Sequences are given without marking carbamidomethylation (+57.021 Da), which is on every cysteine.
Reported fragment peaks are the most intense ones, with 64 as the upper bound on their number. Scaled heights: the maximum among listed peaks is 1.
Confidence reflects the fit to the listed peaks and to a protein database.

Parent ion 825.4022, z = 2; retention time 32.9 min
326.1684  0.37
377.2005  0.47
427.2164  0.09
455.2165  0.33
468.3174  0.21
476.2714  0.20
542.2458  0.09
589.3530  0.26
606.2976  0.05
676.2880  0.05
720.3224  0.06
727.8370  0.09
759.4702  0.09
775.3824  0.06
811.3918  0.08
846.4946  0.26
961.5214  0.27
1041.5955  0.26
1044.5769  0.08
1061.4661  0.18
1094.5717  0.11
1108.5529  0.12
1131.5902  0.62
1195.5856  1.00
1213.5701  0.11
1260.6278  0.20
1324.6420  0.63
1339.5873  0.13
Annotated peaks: 326.17 -> b3, 377.20 -> y3, 427.22 -> a4, 455.22 -> b4, 476.27 -> y4, 542.25 -> b5, 589.35 -> y5, 759.47 -> y7, 846.49 -> y8, 961.52 -> y9, 1061.47 -> b10, 1108.55 -> y10, 1131.59 -> y11-CH4SO, 1195.59 -> y11, 1260.63 -> y12-CH4SO, 1324.64 -> y12
Best hit: DPLESM(+15.99)DSGILVTEK, probability 99%
Mods: oxidation on M6 | Elemental formula: C69H116N16O28S | Calculated monoisotopic mass: 1648.7866 Da | Mass error: +2.0 ppm | Intensity explained: 80% | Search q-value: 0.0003 | Measured neutral mass: 1648.790 Da

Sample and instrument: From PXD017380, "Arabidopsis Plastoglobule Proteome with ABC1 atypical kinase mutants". The sample is from Arabidopsis thaliana. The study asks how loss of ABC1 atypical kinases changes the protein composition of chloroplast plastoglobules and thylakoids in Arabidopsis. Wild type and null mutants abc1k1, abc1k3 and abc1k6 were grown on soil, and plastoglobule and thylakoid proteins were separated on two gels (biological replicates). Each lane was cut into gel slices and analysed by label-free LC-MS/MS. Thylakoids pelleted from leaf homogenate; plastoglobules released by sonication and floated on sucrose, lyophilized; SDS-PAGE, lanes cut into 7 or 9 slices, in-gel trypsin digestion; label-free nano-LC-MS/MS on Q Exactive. Sample conditions: strain: Col-0; time: 2.5 weeks growth; medium: soil, 16 hour photoperiod. Enzyme: trypsin. The mass spectrometer was Q Exactive.